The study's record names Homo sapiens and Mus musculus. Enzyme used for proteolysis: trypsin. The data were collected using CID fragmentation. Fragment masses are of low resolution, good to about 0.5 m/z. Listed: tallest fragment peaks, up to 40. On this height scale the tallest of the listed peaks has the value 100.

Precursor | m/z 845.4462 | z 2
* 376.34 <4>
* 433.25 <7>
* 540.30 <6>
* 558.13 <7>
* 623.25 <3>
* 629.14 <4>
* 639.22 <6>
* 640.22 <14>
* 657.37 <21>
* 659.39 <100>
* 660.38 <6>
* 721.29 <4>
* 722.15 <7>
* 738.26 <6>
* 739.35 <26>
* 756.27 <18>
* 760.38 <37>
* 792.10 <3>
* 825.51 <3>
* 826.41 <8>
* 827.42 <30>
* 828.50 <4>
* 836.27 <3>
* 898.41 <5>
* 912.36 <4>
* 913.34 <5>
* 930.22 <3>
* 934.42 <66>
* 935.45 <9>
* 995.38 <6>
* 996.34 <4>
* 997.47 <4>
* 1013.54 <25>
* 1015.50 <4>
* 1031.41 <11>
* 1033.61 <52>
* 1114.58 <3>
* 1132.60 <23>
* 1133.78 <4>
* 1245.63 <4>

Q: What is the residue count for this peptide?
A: 14 residues.

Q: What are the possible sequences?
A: NDNTLVVSSTPEGK[TMT6plex]
Match confidence: 99%
Runners-up: none close

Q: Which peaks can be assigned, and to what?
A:
376.34: y1
433.25: y2
540.30: b5-H2O
558.13: b5
623.25: y10^2
639.22: b6-H2O
640.22: b6-NH3
657.37: b6
659.39: y4
660.38: y4 isotope
738.26: b7-H2O
739.35: b7-NH3
756.27: b7
760.38: y5
826.41: b8-NH3
912.36: b9-H2O
913.34: b9-NH3
934.42: y7
935.45: y7 isotope
1013.54: b10-H2O
1015.50: y8-H2O
1031.41: b10
1033.61: y8
1114.58: y9-H2O
1132.60: y9
1133.78: y9 isotope
1245.63: y10